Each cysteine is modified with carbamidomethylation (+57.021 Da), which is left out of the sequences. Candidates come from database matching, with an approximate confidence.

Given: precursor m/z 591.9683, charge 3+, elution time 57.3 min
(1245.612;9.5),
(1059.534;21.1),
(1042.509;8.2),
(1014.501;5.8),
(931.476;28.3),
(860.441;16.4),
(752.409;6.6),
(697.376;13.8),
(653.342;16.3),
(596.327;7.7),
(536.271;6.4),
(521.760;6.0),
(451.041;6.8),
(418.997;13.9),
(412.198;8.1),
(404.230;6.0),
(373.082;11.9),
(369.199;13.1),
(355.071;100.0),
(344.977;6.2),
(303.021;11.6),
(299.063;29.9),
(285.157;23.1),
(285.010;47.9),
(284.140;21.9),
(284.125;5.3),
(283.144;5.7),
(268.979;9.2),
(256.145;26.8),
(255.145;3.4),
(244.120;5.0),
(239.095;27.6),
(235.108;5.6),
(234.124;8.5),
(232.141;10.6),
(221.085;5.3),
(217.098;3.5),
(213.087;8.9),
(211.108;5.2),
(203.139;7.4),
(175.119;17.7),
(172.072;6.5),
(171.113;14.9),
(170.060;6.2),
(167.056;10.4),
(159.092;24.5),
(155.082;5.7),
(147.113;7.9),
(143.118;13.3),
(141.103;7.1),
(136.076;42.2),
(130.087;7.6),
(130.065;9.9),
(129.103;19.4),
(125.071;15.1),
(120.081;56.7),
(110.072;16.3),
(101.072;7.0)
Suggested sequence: LGNFPWQAYTNIHGR
Reliability: 0.99
Mods: none
Elemental formula: C82H116N24O21
Mass error: +4.7 ppm
Backbone bonds with an ion: 11 of 14
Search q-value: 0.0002
Species: Equus caballus
Stretches of unproven order: L1-G2, F4-P5, N11-I12
Fragment matches: 101.072 (immonium Q); 110.072 (immonium H); 120.081 (immonium F); 136.076 (immonium Y); 143.118 (a2); 159.092 (immonium W); 171.113 (b2); 175.119 (y1); 232.141 (y2); 285.157 (b3); 369.199 (y3); 412.198 (PWQ internal); 521.760 (y9-NH3^2); 596.327 (y5); 697.376 (y6); 860.441 (y7); 931.476 (y8); 1042.509 (y9-NH3); 1059.534 (y9); 1245.612 (y10)
Looks chimeric with: APDFVFYAPR, charge 2, m/z 591.80; its peaks: 284.125 (b3); 653.342 (y5); 752.409 (y6); 1014.501 (y8)

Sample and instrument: The sample under study is from Equus caballus. Experimental condition: material: synovial fluid; extract: ProteoMiner depleted. The protease here was trypsin. Instrument used: Q Exactive.